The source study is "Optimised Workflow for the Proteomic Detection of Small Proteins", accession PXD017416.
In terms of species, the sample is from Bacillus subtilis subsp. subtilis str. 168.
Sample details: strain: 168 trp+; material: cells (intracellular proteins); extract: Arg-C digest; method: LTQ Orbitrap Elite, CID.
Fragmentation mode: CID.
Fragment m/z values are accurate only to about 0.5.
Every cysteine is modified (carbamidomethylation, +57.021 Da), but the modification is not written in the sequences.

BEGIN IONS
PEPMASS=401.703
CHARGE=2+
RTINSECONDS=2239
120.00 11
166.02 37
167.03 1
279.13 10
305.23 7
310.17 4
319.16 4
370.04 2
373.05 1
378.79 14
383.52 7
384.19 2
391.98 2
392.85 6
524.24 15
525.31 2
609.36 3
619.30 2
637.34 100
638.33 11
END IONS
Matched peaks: 166.02 y1 +F, 279.13 y2 +L, 524.24 b5, 637.34 b6 +L, 319.16 b6^2, 619.30 b6-18, 609.36 a6, 392.85 prec-18^2, 120.00 imm. F, 525.31 b5 iso1, 638.33 b6 iso1
Candidate: SEHGLLF (probable)
Modified residues: none
Molecular formula: C37H55N9O11
Monoisotopic mass: 801.4021 Da
Explained intensity: 83%
Backbone bonds with an ion: 2 of 6
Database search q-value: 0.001
Cleavage: one end was not made by the enzyme
Order taken from the database: S1-L5